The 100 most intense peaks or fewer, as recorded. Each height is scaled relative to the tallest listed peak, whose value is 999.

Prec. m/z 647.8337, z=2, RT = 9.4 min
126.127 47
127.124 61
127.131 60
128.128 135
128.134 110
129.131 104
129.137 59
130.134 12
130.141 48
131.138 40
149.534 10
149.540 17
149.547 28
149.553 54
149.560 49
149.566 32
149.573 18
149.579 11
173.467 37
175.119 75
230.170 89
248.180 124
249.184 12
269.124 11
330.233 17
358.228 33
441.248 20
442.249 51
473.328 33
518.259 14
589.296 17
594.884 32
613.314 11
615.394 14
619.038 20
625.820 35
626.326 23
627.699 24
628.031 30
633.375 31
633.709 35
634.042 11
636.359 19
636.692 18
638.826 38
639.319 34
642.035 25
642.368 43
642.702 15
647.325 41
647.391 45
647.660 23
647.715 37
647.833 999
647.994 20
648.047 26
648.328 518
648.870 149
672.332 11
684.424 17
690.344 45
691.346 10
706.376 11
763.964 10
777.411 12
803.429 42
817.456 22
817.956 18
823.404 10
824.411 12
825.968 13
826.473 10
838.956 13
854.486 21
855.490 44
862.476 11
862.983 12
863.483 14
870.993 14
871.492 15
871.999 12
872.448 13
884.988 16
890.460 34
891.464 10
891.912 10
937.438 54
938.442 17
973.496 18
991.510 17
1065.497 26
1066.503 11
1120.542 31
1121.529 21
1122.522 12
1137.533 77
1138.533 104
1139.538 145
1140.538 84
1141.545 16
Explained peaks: 175.119 y1, 706.376 y6, 777.411 y7, 937.438 y8, 358.228 b1, 518.259 b2, 589.296 b3, 690.344 b4, 803.429 b5, 890.460 b6, 991.510 b7, 1120.542 b8, 672.332 b4-H2O, 872.448 b6-H2O, 973.496 b7-H2O, 330.233 a1, 638.826 parent-H2O²⁺, 639.319 parent-NH3²⁺, 647.833 parent²⁺, 230.170 intact tag, 126.127 reporter ion, 127.124 reporter ion, 127.131 reporter ion, 128.128 reporter ion, 128.134 reporter ion, 129.131 reporter ion, 129.137 reporter ion, 130.134 reporter ion, 130.141 reporter ion, 131.138 reporter ion, 691.346 b4 isotope, 891.464 b6 isotope, 938.442 y8 isotope
Leading candidate: [TMT6plex]-QC[Carbamidomethyl]ATLSTER
Chance of being right: 0.99
Formula: C49[13C]4H92N15[15N]O19S
Share of listed intensity explained: 48%
Protein's organism: Chaetomium thermophilum
Precursor neutral mass: 1293.653 Da
Residues the ladder does not order: none

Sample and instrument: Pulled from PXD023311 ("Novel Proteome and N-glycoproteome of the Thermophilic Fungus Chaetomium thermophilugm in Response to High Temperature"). Species: Thermochaetoides thermophila. Sample details: strain: CGMCC 3.17990; material: mycelium; medium: CCM medium; time: 3 days growth; temperature: 30, 50 and 55 °C mixed in one TMT set; fraction: 13. The protease used was trypsin. Acquired on Q Exactive Plus with HCD.